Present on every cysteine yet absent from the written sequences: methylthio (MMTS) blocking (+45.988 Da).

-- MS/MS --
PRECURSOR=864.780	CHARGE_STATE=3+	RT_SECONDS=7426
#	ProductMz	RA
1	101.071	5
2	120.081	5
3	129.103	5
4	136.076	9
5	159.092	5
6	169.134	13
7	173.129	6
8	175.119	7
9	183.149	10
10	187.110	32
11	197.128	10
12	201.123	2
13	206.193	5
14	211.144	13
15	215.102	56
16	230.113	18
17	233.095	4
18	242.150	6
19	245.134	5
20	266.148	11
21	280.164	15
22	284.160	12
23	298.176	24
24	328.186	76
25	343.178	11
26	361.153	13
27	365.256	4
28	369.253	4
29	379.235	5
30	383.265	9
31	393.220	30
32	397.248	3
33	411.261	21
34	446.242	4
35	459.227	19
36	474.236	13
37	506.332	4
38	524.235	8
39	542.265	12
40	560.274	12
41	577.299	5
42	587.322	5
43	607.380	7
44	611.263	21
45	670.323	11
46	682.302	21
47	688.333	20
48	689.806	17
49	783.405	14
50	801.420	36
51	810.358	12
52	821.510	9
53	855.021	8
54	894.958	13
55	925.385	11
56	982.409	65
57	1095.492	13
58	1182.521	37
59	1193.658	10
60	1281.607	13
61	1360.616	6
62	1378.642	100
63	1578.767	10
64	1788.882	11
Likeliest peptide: GVLM(ox)TQSPLSLPVRLGDQASISCR picked at isotope +2
P(correct): 85%
Alternatives: none close
Modified residues: oxidation on M4
Calculated mass: 2589.3077 Da
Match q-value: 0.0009
Precursor neutral mass: 2591.318 Da (M+2 peak)
Order not fixed by the main ion series: G1-R14, I21-C23
Assigned peaks: 101.071 (Imm-Q), 129.103 (a2+), 175.119 (y1+), 524.235 (y4+), 611.263 (y5+), 682.302 (y6+), 810.358 (y7+), 925.385 (y8+), 982.409 (y9+), 1095.492 (y10+)

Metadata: The digest was prepared with trypsin. Tandem mass spectra were obtained on LTQ Orbitrap Elite.